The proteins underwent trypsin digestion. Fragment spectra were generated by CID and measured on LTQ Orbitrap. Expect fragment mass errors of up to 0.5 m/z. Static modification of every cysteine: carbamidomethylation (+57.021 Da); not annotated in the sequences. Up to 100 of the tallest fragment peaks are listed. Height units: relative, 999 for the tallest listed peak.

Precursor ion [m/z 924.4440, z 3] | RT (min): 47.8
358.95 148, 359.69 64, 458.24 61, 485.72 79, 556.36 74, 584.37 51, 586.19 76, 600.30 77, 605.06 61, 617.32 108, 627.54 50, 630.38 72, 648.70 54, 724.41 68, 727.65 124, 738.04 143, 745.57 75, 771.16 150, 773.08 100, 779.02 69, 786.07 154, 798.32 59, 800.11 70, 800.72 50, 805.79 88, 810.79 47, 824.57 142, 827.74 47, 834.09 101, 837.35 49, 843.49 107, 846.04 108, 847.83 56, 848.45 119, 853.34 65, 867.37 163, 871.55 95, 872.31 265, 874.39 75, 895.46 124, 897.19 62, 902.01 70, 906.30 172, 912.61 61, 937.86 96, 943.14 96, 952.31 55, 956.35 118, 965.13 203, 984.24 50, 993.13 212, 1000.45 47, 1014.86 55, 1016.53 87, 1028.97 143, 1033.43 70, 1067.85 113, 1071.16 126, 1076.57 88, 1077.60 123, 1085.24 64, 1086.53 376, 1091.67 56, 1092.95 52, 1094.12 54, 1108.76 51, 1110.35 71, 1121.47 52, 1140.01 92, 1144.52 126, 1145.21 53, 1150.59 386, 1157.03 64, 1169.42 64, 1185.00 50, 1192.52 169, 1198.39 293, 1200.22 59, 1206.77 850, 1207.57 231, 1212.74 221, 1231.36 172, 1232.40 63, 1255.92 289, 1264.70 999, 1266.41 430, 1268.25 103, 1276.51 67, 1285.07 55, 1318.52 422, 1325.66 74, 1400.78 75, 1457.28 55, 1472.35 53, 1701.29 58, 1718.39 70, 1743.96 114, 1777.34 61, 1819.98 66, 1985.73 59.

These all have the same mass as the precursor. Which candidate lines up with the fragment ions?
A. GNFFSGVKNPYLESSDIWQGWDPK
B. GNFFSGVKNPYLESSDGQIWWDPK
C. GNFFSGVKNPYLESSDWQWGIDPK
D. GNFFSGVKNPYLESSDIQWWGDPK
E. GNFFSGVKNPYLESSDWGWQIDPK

GNFFSGVKNPYLESSDWGWQIDPK, choice E. Counting the matched b and y ions gives 14 for A, 12 for B, 16 for C, 14 for D and 20 for E.

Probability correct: 99%
Annotation: 358.95 = y(3) +DPK; 600.30 = y(5) +QI; 786.07 = y(6) +W; 843.49 = y(7) +G; 1231.36 = y(10) +SDW; 1318.52 = y(11) +S; 724.41 = y(12)^2 +E; 867.37 = y(22)^3; 837.35 = b(8); 727.65 = b(13)^2; 771.16 = b(14)^2 +S; 872.31 = b(16)^2 +SD; 965.13 = b(17)^2 +W; 1985.73 = b(18) +G; 993.13 = b(18)^2; 1086.53 = b(19)^2 +W; 1150.59 = b(20)^2 +Q; 1206.77 = b(21)^2 +I; 1264.70 = b(22)^2 +D; 1077.60 = b(19)-H2O^2; 805.79 = b(15)-NH3^2 or b(15)-H2O^2; 956.35 = b(17)-NH3^2 or b(17)-H2O^2; 1144.52 = y(9) or y(20)-H2O^2; 1198.39 = b(21)-NH3^2 or b(21)-H2O^2; 1255.92 = b(22)-NH3^2 or b(22)-H2O^2; 1232.40 = y(10) iso1